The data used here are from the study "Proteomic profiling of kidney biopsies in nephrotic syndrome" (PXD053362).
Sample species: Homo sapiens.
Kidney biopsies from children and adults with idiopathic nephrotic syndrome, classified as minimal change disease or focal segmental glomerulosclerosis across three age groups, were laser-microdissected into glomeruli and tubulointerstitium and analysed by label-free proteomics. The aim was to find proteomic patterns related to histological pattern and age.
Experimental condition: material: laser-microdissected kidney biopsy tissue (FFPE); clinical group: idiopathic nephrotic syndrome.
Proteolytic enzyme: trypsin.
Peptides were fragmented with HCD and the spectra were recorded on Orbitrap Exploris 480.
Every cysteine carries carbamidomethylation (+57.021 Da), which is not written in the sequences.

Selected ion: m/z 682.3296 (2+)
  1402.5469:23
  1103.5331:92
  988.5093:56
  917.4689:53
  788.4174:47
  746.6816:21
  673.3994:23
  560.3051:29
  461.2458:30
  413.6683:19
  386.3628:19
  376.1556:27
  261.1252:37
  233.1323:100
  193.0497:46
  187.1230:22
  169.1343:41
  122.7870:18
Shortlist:
#1 M(+15.99)LDAEDIVNTAR (confidence 0.99)
Mods: oxidation on M1; Calculated mass: 1362.6449 Da; Precursor mass error: -0.2 ppm; Intensity explained: 70%; Taxon: Homo sapiens; Measured neutral mass: 1362.645 Da; Order not fixed by the main ion series: M1-L2, N9-R12
Annotation: 233.13 a2; 1103.53 y10; 988.51 y9; 917.47 y8; 788.42 y7; 261.13 b2; 461.25 y4; 560.31 y5; 376.16 b3; 673.40 y6